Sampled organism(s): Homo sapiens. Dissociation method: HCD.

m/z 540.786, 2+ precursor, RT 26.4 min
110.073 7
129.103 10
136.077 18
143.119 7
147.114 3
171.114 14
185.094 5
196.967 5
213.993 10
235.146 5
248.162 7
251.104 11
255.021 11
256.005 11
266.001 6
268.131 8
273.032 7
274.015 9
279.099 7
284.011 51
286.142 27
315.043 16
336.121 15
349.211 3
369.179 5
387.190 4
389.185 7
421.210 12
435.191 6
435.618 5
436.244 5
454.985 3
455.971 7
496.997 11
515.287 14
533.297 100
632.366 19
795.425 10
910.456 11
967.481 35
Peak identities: 147.114 is y_1 +K | 248.162 is y_2 +T | 349.211 is y_3 +T | 436.244 is y_4 +S | 533.297 is y_5 +P | 632.366 is y_6 +V | 795.425 is y_7 +Y | 910.456 is y_8 +D | 967.481 is y_9 +G | 171.114 is b_2 +IG | 286.142 is b_3 +D | 129.103 is y_1-H2O | 515.287 is y_5-H2O | 268.131 is b_3-H2O | 143.119 is a_2 | 185.094 is int(PS) | 251.104 is int(DY-CO) | 279.099 is int(DY) | 336.121 is int(GDY) | 387.190 is int(PSTT) | 435.191 is int(GDYV) | 136.077 is immonium Y
Best hit: IGDYVPSTTK (prob. 99%)
PTMs: none
Formula: C48H77N11O17
Calculated mass: 1079.5499 Da
Matched intensity: 64%
Bond coverage: 9 of 9
Protein match: Protein Red (IK, Q13123)
Neutral mass: 1079.557 Da
Order not shown by the fragments: none